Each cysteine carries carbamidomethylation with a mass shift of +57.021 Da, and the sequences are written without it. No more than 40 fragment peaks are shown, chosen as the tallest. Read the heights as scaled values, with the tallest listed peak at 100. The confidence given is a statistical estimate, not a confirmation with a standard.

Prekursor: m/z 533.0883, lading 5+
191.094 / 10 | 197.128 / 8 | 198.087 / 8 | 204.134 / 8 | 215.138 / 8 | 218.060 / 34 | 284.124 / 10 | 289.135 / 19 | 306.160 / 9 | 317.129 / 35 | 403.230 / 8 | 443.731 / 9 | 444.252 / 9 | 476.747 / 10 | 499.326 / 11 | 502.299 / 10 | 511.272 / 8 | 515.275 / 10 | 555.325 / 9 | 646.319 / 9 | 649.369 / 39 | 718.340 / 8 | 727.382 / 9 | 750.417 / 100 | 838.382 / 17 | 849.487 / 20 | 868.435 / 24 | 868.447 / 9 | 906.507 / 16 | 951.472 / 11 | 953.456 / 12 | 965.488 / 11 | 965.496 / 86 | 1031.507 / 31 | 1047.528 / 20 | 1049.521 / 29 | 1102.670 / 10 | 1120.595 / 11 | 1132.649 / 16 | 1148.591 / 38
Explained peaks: 204.134 [y2]; 499.326 [y5]; 1102.670 [y10]; 443.731 [b9²⁺]; 1049.521 [b10]; 1148.591 [b11]; 868.447 [b9-H2O]; 1031.507 [b10-H2O]; 1120.595 [a11]
Peptide matches:
#1 GPHGLSIHSYVPADQYAQLKPVVGK [0.90]
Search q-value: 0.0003 | Neutral mass: 2660.405 Da | Order taken from the database: G1-S9, P12-Q15, Y16-K20, P21-V23, G24-K25

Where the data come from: The sample was sourced from Streptomyces rimosus subsp. rimosus. Conditions of this sample: material: cells. The digestion used trypsin. Source instrument: Q Exactive HF. Charge deconvolution was applied to those fragments whose charge was readable.